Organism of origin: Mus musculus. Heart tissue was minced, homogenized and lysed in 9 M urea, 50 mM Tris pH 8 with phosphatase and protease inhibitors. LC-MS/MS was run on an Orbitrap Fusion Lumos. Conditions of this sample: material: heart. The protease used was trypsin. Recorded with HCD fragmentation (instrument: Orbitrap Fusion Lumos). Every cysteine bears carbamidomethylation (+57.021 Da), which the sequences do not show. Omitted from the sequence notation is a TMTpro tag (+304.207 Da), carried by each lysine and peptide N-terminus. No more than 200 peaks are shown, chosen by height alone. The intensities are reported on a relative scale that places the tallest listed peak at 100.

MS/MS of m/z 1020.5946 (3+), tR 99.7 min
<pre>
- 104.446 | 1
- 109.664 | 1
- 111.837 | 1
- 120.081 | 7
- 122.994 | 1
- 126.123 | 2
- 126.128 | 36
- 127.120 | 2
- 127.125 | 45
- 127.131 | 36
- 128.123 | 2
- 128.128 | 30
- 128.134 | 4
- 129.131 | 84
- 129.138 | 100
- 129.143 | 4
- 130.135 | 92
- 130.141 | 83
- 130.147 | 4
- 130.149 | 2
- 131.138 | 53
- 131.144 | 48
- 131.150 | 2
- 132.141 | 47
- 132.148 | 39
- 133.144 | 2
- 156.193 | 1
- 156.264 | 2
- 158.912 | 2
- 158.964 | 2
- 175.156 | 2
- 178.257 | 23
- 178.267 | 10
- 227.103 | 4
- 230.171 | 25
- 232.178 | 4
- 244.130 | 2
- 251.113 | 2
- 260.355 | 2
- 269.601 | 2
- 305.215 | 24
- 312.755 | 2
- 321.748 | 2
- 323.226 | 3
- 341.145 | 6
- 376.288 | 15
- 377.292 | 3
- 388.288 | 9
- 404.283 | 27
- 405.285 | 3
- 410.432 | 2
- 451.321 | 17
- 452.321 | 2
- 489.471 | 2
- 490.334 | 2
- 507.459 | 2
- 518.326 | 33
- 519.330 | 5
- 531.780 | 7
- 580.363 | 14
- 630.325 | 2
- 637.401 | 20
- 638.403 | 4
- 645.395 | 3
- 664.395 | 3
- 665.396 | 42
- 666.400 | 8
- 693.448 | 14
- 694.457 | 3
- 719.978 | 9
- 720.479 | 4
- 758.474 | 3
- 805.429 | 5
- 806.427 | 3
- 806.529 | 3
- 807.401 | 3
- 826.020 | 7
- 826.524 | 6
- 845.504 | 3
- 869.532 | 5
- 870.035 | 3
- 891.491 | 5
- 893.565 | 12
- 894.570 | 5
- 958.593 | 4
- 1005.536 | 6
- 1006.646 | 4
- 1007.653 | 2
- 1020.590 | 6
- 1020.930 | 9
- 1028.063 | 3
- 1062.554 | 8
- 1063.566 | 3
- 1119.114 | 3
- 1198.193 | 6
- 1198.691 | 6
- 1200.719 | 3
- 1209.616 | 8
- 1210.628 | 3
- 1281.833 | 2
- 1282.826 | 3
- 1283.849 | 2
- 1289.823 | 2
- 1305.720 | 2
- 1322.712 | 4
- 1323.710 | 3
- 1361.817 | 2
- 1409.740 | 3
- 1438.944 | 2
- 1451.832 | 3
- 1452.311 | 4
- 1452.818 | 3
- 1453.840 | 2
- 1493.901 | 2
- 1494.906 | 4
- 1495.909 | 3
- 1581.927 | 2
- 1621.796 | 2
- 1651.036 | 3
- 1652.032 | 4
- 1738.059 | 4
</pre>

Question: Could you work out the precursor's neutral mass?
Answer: 3058.762 Da [(m/z − 1.00728) × 3].

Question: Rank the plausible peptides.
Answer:
  VNFPENGFLSPDKLSLLEK: 99%

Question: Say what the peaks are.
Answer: y1 = 451.321, y2 = 580.363, y3 = 693.448, y4 = 806.529, y5 = 893.565, y6 = 1006.646, y7 = 1438.944, y7++ = 719.978, y9 = 1651.036, y9++ = 826.020, y10 = 1738.059, y10++ = 869.532, y16++ = 1198.193, b1 = 404.283, b2 = 518.326, b3 = 665.396, b5 = 891.491, b6 = 1005.536, b7 = 1062.554, b8 = 1209.616, b9 = 1322.712, b10 = 1409.740, b15-NH3++ = 1119.114, a1 = 376.288, a2 = 490.334, a3 = 637.401, p+++ = 1020.590, int(PE) = 227.103, int(PEN) = 341.145, int(PDKL) = 758.474, int(PDKLS) = 845.504, int(PDKLSL) = 958.593, imm F = 120.081, intact tag = 305.215, reporter ion = 126.123, reporter ion = 126.128, reporter ion = 127.120, reporter ion = 127.125, reporter ion = 127.131, reporter ion = 128.123, reporter ion = 128.128, reporter ion = 128.134, reporter ion = 129.131, reporter ion = 129.138, reporter ion = 129.143, reporter ion = 130.135, reporter ion = 130.141, reporter ion = 130.147, reporter ion = 131.138, reporter ion = 131.144, reporter ion = 131.150, reporter ion = 132.141, reporter ion = 132.148, reporter ion = 133.144, a1 iso1 = 377.292, b1 iso1 = 405.285, y1 iso1 = 452.321, b2 iso1 = 519.330, a3 iso1 = 638.403, b3 iso1 = 666.400, y3 iso1 = 694.457, y7++ iso1 = 720.479, y9++ iso1 = 826.524, y10++ iso1 = 870.035, y5 iso1 = 894.570, y6 iso1 = 1007.653, p+++ iso1 = 1020.930, b7 iso1 = 1063.566, y16++ iso1 = 1198.691, b8 iso1 = 1210.628, b9 iso1 = 1323.710, y9 iso1 = 1652.032

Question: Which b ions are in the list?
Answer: b1, b2, b3, b5, b6, b7, b8, b9 and b10.

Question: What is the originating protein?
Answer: DnaJ homolog subfamily A member 1 (Dnaja1, P63037), residues 326 to 344.

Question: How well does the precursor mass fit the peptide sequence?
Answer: The m/z calculates to 1020.5914, so the error is +3.1 ppm.

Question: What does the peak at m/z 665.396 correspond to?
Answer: The ion b3 accounts for m/z 665.396: the first 3 residues (VNF), charge 1+.